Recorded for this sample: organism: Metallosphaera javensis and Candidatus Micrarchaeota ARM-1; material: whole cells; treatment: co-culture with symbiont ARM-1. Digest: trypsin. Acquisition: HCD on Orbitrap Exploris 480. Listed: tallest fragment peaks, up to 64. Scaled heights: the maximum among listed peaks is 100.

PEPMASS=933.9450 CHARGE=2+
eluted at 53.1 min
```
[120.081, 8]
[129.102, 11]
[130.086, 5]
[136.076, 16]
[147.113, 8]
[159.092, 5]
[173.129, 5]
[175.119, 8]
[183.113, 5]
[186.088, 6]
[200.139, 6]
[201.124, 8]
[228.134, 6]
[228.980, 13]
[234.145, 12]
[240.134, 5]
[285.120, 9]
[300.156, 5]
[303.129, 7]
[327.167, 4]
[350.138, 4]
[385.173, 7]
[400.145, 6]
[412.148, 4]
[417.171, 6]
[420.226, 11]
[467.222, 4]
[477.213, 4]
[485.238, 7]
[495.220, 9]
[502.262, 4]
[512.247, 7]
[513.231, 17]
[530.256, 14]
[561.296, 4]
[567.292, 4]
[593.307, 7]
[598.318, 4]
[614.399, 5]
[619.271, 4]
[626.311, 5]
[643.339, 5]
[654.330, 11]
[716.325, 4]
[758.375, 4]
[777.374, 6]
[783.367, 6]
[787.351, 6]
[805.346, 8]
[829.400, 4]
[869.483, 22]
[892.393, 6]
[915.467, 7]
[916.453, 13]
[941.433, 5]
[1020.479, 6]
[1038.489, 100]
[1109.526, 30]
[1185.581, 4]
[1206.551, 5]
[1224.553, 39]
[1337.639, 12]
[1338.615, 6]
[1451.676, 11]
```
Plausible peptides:
- ISGSANLS[Formyl]APGTESFWSK [good]
Mods: formylation on S8
Formula: C82H123N21O29
Calculated mass: 1865.8796 Da
Backbone bonds with an ion: 13 of 17
Neutral mass: 1865.875 Da
Residues whose order the peaks leave open: I1-S2, G3-A5, G11-T12
Ion assignments: 147.113 (y(1) +K), 234.145 (y(2) +S), 420.226 (y(3) +W), 567.292 (y(4) +F), 654.330 (y(5) +S), 783.367 (y(6) +E), 941.433 (y(8) +GT), 1038.489 (y(9) +P), 1109.526 (y(10) +A), 1224.553 (y(11) +S[Formyl]), 1337.639 (y(12) +L), 1451.676 (y(13) +N), 201.124 (b(2) +IS), 530.256 (b(6)), 643.339 (b(7) +L), 758.375 (b(8) +S[Formyl]), 829.400 (b(9) +A), 129.102 (y(1)-H2O), 130.086 (y(1)-NH3), 1020.479 (y(9)-H2O), 1206.551 (y(11)-H2O), 183.113 (b(2)-H2O), 240.134 (b(3)-H2O), 327.167 (b(4)-H2O), 512.247 (b(6)-H2O), 513.231 (b(6)-NH3), 626.311 (b(7)-NH3), 173.129 (a(2)), 502.262 (a(6)), 186.088 (internal-AN), 200.139 (internal-NL-CO), 228.134 (internal-NL), 300.156 (internal-LS[Formyl]A), 303.129 (internal-SGSA), 385.173 (internal-PGTE), 619.271 (internal-PGTESF), 120.081 (immonium F), 159.092 (immonium W)